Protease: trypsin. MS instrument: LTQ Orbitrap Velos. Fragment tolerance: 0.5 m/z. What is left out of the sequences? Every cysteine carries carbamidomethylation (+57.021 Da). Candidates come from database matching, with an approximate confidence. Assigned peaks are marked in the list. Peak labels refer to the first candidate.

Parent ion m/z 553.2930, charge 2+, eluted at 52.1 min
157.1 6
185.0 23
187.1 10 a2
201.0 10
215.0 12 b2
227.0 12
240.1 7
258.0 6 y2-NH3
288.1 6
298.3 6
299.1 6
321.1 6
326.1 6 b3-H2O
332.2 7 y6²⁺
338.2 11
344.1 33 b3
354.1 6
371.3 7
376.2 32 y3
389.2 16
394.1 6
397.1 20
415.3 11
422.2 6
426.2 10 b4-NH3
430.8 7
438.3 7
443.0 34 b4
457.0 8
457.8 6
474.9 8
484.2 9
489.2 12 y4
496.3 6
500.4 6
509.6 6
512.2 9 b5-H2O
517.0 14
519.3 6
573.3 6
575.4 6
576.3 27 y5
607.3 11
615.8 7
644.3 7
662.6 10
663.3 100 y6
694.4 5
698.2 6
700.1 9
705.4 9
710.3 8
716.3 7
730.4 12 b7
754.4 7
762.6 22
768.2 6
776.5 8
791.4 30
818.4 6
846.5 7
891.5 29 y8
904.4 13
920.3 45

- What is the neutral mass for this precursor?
  1104.571 Da, the result of (m/z minus 1.00728) times 2.

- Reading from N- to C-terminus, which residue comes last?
  It is lysine (K).

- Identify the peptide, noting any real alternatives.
  #1 VDEVSSITQK - 99%

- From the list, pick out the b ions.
  b2, b3, b4 and b7.

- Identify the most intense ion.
  The peak at m/z 663.3 is assigned to y6, which represents the last 6 residues (SSITQK), charge 1+.